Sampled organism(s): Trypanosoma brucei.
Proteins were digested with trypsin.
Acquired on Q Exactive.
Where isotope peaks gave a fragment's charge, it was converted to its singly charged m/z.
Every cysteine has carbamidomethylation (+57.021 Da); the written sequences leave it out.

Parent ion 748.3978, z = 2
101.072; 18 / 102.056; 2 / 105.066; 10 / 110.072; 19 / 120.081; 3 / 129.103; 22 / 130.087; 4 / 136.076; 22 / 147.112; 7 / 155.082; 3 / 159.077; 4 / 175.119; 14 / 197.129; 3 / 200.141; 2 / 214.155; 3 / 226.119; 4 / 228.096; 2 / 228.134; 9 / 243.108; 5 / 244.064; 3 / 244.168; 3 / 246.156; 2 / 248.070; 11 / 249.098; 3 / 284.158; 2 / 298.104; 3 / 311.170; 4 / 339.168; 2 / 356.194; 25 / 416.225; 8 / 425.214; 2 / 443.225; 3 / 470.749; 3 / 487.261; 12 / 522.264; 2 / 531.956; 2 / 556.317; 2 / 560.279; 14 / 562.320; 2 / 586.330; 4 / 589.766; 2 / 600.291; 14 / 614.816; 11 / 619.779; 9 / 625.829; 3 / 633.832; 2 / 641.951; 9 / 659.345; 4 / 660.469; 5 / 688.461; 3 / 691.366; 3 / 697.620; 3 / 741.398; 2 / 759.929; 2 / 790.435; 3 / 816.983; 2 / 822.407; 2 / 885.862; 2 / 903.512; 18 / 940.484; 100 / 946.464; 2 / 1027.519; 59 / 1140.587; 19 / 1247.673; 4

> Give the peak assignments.
Imm-Q 101.07
Imm-E 102.06
internal-GP 155.08
y1 175.12
a2 200.14
internal-PQ 226.12
b2 228.13
internal-NQ 243.11
b3-NH3 339.17
b3 356.19
y4 416.23
internal-NQLS 443.23
y9(2+) 470.75
y5 487.26
b5 556.32
y6 586.33
y12-H2O(2+) 625.83
y9 940.48
y10 1027.52
y11 1140.59

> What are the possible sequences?
  LNQLSPQEVAGPSR, 0.99